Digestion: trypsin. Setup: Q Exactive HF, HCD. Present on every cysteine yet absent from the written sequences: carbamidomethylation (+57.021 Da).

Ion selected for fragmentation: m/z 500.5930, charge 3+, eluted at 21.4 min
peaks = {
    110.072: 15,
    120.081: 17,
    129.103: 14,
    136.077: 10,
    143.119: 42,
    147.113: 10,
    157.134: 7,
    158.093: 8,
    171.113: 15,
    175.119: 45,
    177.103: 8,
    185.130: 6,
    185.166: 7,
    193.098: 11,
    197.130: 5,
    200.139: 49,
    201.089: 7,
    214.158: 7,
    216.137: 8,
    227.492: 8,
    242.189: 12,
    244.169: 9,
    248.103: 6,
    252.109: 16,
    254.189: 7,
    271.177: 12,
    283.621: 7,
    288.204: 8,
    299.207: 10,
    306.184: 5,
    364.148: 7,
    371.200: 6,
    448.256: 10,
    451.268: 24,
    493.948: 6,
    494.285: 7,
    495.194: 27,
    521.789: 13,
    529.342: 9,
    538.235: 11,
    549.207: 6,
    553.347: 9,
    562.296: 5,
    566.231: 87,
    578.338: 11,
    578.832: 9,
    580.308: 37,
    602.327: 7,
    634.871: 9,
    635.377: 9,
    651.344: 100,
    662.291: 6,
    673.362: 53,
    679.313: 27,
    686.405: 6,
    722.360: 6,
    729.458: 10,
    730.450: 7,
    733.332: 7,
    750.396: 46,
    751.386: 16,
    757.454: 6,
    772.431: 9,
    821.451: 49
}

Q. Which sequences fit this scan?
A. HNENALAVAEYLR, probability 0.99

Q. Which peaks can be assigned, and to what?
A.
651.34: y5+
566.23: b5+
821.45: y7+
175.12: y1+
143.12: AV-CO internal
580.31: y4+
495.19: b4+
679.31: b6+
451.27: y3+
252.11: b2+
110.07: immonium H
171.11: AV internal
271.18: y2-NH3+
538.24: a5+
136.08: immonium Y
158.09: y1-NH3+
288.20: y2+
733.33: b7-NH3+
157.13: AL-CO internal
283.62: b5++
494.29: y9-H2O++
201.09: AE internal
364.15: AEY internal
549.21: b5-NH3+
662.29: b6-NH3+
248.10: b4++
185.13: AL internal
562.30: y4-H2O+